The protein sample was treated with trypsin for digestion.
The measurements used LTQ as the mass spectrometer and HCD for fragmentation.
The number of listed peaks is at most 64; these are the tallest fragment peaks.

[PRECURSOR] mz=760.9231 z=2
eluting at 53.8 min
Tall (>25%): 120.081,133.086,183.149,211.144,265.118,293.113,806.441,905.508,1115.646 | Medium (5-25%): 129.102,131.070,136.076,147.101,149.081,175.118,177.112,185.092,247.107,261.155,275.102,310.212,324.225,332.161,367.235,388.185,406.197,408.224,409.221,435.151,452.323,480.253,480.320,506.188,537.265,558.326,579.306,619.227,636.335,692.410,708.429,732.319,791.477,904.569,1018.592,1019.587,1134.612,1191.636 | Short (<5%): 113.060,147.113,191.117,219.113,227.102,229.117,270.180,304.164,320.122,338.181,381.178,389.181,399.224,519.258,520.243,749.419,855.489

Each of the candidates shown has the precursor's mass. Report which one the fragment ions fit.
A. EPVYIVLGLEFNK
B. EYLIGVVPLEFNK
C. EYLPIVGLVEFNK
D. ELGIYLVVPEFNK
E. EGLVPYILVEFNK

C
Match counts for b and y ions: 5 for A, 8 for B, 13 for C, 4 for D and 7 for E.

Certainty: 99%
Fragment ions: F immonium = 120.08; y(1)-H2O = 129.10; Y immonium = 136.08; y(1) = 147.11; LP-CO internal = 183.15; LP internal = 211.14; VE internal = 229.12; y(2) = 261.16; a(2) = 265.12; IVG internal = 270.18; b(2)-H2O = 275.10; b(2) = 293.11; PIV internal = 310.21; PIVG internal = 367.24; b(3)-H2O = 388.19; GLVE internal = 399.22; b(3) = 406.20; y(3) = 408.22; PIVGL internal = 480.32; y(4)-H2O = 519.26; y(4)-NH3 = 520.24; y(4) = 537.27; y(10)++ = 558.33; y(5) = 636.34; y(6) = 749.42; y(7) = 806.44; y(8) = 905.51; y(9) = 1018.59; y(9) isotope = 1019.59; y(10) = 1115.65